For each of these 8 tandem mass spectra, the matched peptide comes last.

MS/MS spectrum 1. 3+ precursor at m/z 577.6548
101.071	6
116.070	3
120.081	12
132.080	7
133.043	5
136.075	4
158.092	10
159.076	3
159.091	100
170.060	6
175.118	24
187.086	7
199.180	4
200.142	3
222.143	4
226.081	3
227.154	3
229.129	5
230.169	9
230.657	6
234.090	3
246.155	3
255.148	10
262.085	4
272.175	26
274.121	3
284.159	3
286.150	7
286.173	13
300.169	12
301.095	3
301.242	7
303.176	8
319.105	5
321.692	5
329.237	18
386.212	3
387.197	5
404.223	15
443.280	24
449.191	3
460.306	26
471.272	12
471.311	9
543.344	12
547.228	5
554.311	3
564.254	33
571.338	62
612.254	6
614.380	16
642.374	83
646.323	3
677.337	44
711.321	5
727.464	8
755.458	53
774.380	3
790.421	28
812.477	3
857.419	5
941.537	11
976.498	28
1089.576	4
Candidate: [TMT6plex]-VNQAIWLLC[Carbamidomethyl]TGAR - near certain
Annotated peaks:
mz,ion
101.071,imm(Q)
133.043,imm(C(cam))
158.092,y(1)-NH3
159.076,internal-TG
159.091,imm(W)
175.118,y(1)
229.129,y(2)-NH3
230.169,intact tag
234.090,internal-C[Carbamidomethyl]T-CO
246.155,y(2)
262.085,internal-C[Carbamidomethyl]T
272.175,internal-IW-CO
274.121,internal-LC[Carbamidomethyl]
286.150,y(3)-NH3
300.169,internal-IW
301.095,internal-C[Carbamidomethyl]TG-H2O
301.242,a(1)
303.176,y(3)
319.105,internal-C[Carbamidomethyl]TG
329.237,b(1)
386.212,y(4)-H2O
387.197,y(4)-NH3
404.223,y(4)
443.280,b(2)
543.344,a(3)
547.228,y(5)-NH3
554.311,b(3)-NH3
564.254,y(5)
571.338,b(3)
614.380,a(4)
642.374,b(4)
677.337,y(6)
727.464,a(5)
755.458,b(5)
790.421,y(7)
941.537,b(6)
976.498,y(8)
1089.576,y(9)

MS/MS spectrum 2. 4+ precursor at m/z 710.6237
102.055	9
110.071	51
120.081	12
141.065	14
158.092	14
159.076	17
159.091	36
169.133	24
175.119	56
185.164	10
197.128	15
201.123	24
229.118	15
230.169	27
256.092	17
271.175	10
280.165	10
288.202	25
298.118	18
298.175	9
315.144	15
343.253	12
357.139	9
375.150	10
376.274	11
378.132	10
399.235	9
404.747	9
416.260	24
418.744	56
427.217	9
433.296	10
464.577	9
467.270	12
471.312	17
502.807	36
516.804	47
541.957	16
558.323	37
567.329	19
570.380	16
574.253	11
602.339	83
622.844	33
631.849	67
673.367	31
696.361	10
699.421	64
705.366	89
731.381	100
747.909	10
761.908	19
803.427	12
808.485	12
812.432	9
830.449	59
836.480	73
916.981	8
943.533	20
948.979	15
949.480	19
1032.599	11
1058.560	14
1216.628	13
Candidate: [TMT6plex]-LQVEHPVTEM[Oxidation]ITGTDLVEWQLR - near certain
Annotated peaks:
mz,ion
102.055,imm(E)
110.071,imm(H)
141.065,internal-TG-H2O
158.092,y(1)-NH3
159.076,internal-TG
159.091,imm(W)
169.133,internal-PV-CO
175.119,y(1)
197.128,internal-PV
201.123,internal-VT
229.118,internal-VE
230.169,intact tag
271.175,y(2)-NH3
280.165,internal-PVT-H2O
288.202,y(2)
298.175,internal-PVT
315.144,internal-WQ
343.253,b(1)
375.150,internal-TGTD
378.132,internal-TEM[Oxidation]
399.235,y(3)-NH3
416.260,y(3)
418.744,b(5)++
427.217,internal-PVTE
467.270,b(6)++
471.312,b(2)
516.804,b(7)++
558.323,b(8)-H2O++
567.329,b(8)++
570.380,b(3)
574.253,internal-PVTEM[Oxidation]
602.339,y(4)
622.844,b(9)-H2O++
631.849,b(9)++
696.361,b(10)-H2O++
699.421,b(4)
705.366,b(10)++
731.381,y(5)
761.908,b(11)++
803.427,b(12)-H2O++
808.485,a(5)
812.432,b(12)++
830.449,y(6)
836.480,b(5)
943.533,y(7)
948.979,b(15)++
949.480,b(15)++ isotope
1032.599,b(7)
1058.560,y(8)
1216.628,y(10)

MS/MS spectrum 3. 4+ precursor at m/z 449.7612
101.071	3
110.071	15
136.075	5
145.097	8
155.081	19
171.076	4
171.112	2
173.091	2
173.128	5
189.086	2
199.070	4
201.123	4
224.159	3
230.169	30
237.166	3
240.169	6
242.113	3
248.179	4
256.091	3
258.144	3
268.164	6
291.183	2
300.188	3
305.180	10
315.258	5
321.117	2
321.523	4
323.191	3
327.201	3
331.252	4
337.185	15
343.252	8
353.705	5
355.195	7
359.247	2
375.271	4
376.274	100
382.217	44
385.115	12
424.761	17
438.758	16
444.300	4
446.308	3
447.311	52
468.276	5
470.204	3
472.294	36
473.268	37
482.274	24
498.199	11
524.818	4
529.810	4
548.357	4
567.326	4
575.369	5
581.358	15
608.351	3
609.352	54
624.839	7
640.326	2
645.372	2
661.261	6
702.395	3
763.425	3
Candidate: [TMT6plex]-IEHPGLSIGDTAK[TMT6plex] - near certain
Annotated peaks:
mz,ion
110.071,imm(H)
145.097,internal-TA-CO
155.081,internal-PG
171.112,internal-GL
173.091,internal-TA
173.128,internal-LS-CO
201.123,internal-LS
224.159,y(2)++
230.169,intact tag
258.144,internal-GLS
268.164,internal-PGL
305.180,b(3)++
315.258,a(1)
323.191,y(4)-H2O++
343.252,b(1)
353.705,b(4)++
355.195,internal-PGLS
359.247,y(1)-NH3
376.274,y(1)
382.217,b(5)++
438.758,b(6)++
444.300,a(2)
447.311,y(2)
468.276,internal-PGLSI
472.294,b(2)
473.268,b(7)-H2O++
482.274,b(7)++
529.810,b(8)-H2O++
548.357,y(3)
567.326,b(9)++
581.358,a(3)
609.352,b(3)
624.839,b(10)++
645.372,y(4)-H2O
702.395,y(5)-H2O
763.425,b(5)

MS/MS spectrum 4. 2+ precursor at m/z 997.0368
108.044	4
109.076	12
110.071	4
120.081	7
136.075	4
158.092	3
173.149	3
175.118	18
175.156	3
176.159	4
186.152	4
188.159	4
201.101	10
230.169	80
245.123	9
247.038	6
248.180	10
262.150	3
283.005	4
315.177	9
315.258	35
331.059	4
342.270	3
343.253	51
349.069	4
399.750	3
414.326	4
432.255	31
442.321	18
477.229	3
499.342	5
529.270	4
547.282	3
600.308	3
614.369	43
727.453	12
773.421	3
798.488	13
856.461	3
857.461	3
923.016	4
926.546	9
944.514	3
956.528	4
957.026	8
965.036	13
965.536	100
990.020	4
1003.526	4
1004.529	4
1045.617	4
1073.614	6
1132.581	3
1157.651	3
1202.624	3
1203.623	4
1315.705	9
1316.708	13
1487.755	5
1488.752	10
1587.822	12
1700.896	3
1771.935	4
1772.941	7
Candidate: [TMT6plex]-IVGDLAQFM[Oxidation]VQNGLSR - near certain
Annotated peaks:
mz,ion
120.081,imm(F)
158.092,y(1)-NH3
175.118,y(1)
230.169,intact tag
245.123,y(2)-NH3
262.150,y(2)
315.258,a(1)
343.253,b(1)
414.326,a(2)
432.255,y(4)
442.321,b(2)
499.342,b(3)
529.270,y(5)-NH3
614.369,b(4)
727.453,b(5)
773.421,y(7)
798.488,b(6)
856.461,y(8)-CH4SO
857.461,y(8)-CH4SO isotope
926.546,b(7)
965.036,p-CH4SO++
1003.526,y(9)-CH4SO
1004.529,y(9)-CH4SO isotope
1045.617,a(8)
1073.614,b(8)
1202.624,y(11)-CH4SO
1203.623,b(9)-NH3
1315.705,y(12)-CH4SO
1316.708,y(12)-CH4SO isotope
1487.755,y(14)-CH4SO

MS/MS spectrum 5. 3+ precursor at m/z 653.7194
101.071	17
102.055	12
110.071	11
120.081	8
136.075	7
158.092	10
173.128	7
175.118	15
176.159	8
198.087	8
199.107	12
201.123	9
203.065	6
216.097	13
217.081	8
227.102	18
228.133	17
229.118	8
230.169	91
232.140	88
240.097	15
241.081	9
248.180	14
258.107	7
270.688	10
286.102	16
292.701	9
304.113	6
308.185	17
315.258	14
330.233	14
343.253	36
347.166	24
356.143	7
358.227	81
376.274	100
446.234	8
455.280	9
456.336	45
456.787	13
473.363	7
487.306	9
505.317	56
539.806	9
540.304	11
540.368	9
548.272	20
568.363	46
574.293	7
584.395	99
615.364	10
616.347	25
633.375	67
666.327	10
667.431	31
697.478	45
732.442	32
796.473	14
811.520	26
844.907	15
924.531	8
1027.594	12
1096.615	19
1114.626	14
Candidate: [TMT6plex]-IIQINTDSLVQEK[TMT6plex] - near certain
Annotated peaks:
mz,ion
101.071,imm(Q)
102.055,imm(E)
173.128,internal-SL-CO
198.087,internal-NT-H2O
201.123,internal-SL
203.065,internal-DS
216.097,internal-NT
217.081,internal-TD
228.133,internal-IN
230.169,intact tag
240.097,internal-QE-H2O
258.107,internal-QE
286.102,internal-TDS-H2O
304.113,internal-TDS
308.185,y(3)-H2O++
315.258,a(1)
343.253,b(1)
376.274,y(1)
456.336,b(2)
487.306,y(2)-H2O
505.317,y(2)
584.395,b(3)
615.364,y(3)-H2O
616.347,y(3)-NH3
633.375,y(3)
697.478,b(4)
732.442,y(4)
811.520,b(5)
1027.594,b(7)
1096.615,b(8)-H2O
1114.626,b(8)

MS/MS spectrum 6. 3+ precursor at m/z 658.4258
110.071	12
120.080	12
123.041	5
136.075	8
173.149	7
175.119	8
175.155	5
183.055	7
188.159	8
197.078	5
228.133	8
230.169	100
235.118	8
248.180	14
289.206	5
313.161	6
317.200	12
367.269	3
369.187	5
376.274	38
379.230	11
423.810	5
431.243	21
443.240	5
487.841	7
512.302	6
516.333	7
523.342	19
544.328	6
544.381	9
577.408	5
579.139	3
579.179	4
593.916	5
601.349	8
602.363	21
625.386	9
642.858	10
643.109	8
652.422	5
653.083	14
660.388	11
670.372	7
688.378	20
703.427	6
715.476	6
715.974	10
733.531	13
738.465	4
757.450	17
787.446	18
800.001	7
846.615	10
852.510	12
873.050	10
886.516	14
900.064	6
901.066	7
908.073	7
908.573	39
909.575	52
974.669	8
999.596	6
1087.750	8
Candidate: [TMT6plex]-SNLGSVVLQLK[TMT6plex]K[TMT6plex] - near certain
Annotated peaks:
mz,ion
230.169,intact tag
289.206,a(1)
317.200,b(1)
367.269,y(2)++
376.274,y(1)
423.810,y(3)++
431.243,b(2)
487.841,y(4)++
516.333,a(3)
544.328,b(3)
544.381,y(5)++
593.916,y(6)++
601.349,b(4)
652.422,p-H2O+++
660.388,a(5)
670.372,b(5)-H2O
688.378,b(5)
715.476,y(9)++
715.974,y(9)++ isotope
733.531,y(2)
787.446,b(6)
846.615,y(3)
886.516,b(7)
974.669,y(4)
999.596,b(8)
1087.750,y(5)

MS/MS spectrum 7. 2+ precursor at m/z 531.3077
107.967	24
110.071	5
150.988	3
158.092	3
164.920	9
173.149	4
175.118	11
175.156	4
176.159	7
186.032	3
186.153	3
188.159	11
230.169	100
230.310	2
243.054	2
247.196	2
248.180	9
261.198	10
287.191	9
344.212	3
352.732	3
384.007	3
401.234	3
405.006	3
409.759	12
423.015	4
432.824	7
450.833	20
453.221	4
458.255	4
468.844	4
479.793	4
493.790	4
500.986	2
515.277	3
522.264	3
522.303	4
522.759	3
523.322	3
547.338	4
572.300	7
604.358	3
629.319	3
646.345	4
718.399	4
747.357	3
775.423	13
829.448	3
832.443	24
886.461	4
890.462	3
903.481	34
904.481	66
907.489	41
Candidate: [TMT6plex]-GGGGGGGGK[TMT6plex] - very likely
Annotated peaks:
mz,ion
230.169,intact tag
287.191,b(1)
344.212,b(2)
401.234,b(3)
458.255,b(4)
515.277,b(5)
522.303,p-H2O++
547.338,y(4)
572.300,b(6)
604.358,y(5)
629.319,b(7)
718.399,y(7)
775.423,y(8)

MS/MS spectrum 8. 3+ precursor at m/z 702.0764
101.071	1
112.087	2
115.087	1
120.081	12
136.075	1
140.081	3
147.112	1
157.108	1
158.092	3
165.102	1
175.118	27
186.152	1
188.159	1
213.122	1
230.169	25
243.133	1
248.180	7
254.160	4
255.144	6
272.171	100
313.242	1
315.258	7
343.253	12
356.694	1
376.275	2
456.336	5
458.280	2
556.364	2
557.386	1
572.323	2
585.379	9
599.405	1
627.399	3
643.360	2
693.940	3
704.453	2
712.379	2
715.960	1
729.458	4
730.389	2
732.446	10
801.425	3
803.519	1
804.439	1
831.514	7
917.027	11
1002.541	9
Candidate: [TMT6plex]-IIEFVPTK[TMT6plex]APYDPR - near certain
Annotated peaks:
mz,ion
112.087,imm(R-NH3)
120.081,imm(F)
136.075,imm(Y)
157.108,y(1)-H2O
158.092,y(1)-NH3
175.118,y(1)
230.169,intact tag
243.133,internal-IE
254.160,y(2)-H2O
255.144,y(2)-NH3
272.171,y(2)
315.258,a(1)
343.253,b(1)
456.336,b(2)
556.364,internal-PTK[TMT6plex]
557.386,a(3)
585.379,b(3)
627.399,internal-PTK[TMT6plex]A
693.940,b(8)++
704.453,a(4)
729.458,b(9)++
732.446,b(4)
803.519,a(5)
831.514,b(5)
917.027,b(12)++

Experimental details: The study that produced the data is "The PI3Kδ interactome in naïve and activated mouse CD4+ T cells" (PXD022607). Derived from Mus musculus. Sample details: material: CD4+ T cell blasts; extract: streptavidin affinity purification; mixed: p110δ-AviTag vs control pull-down, unstimulated vs TCR-stimulated. The digest was prepared with trypsin. Acquisition details: instrument Q Exactive Plus, fragmentation HCD.